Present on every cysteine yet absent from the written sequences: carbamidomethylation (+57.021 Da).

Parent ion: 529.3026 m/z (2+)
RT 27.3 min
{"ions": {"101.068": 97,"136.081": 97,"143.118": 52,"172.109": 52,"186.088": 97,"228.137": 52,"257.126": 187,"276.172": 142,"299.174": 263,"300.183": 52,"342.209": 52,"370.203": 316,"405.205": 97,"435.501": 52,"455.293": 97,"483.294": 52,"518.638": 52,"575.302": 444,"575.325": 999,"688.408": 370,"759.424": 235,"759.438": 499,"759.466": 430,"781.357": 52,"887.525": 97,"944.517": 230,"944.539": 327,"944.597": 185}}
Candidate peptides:
- IGQAIGIETR	0.99
Modified residues: none; Monoisotopic mass: 1056.5928 Da; Explained intensity: 63%; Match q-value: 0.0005; Stretches of unproven order: G6-I7, T9-R10
What each peak is: {"y5": 575.325, "y7": 759.438, "y6": 688.408, "b4": 370.203, "b3": 299.174, "y9": 944.517, "int(GQA)": 257.126, "y2": 276.172, "int(GQ)": 186.088, "y3": 405.205, "a5": 455.293, "y8": 887.525, "a2": 143.118, "b3 isotope": 300.183, "b5": 483.294}

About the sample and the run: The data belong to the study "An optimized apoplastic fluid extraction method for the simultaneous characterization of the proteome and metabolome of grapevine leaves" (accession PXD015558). The material is from Vitis vinifera. Recorded for this sample: material: leaf apoplastic fluid; extract: apoplastic proteins, methanol/ammonium acetate precipitated, in-gel trypsin digest. The protease here was trypsin. Acquisition instrument: TripleTOF 6600.